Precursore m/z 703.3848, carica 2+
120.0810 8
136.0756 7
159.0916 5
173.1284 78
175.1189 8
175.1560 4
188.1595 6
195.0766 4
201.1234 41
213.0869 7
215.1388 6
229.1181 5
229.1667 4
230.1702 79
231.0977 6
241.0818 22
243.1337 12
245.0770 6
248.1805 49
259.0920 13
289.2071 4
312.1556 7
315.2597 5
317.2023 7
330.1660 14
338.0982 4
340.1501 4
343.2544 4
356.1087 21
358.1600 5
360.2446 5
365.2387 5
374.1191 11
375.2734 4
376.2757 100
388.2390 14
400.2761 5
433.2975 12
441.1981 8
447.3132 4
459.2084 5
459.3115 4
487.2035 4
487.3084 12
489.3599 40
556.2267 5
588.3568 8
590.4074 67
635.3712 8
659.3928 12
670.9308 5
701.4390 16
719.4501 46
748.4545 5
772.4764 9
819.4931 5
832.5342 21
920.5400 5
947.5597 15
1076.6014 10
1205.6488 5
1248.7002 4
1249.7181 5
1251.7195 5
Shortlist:
- SLEEDLETLK(tmt) [99%]
Modifications: a TMT 6/10/11-plex tag on K10 | Chemical formula: C58[13C]4H105N12[15N]O23 | Explained intensity: 73% | Bond coverage: 8 of 9 | Precursor neutral mass: 1404.755 Da | Order not fixed by the main ion series: S1-L2
Interpreted peaks: a2 at 173.1284, b2 at 201.1234, int ET-H2O at 213.0869, int TL at 215.1388, int DL at 229.1181, tag ion at 230.1702, int ET at 231.0977, int EE-H2O at 241.0818, int LE at 243.1337, int ED at 245.0770, int EE at 259.0920, b3-H2O at 312.1556, b3 at 330.1660, int EDL-H2O at 340.1501, int EED-H2O at 356.1087, int EDL at 358.1600, int EED at 374.1191, y1 at 376.2757, b4-H2O at 441.1981, b4 at 459.2084, int LEED at 487.2035, y2 at 489.3599, b5-H2O at 556.2267, y3 at 590.4074, y4-H2O at 701.4390, y4 at 719.4501, y5 at 832.5342, y6 at 947.5597, y7 at 1076.6014, y8 at 1205.6488

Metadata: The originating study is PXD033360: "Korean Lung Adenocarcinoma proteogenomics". organism=Homo sapiens. Sample conditions: material: lung tissue; clinical group: never-smoker lung adenocarcinoma without EGFR or ALK alteration; extract: tryptic peptides, high-pH reversed-phase fraction, global proteome; fraction: 3. The peptides result from digestion with trypsin. Recorded with HCD fragmentation (instrument: Q Exactive).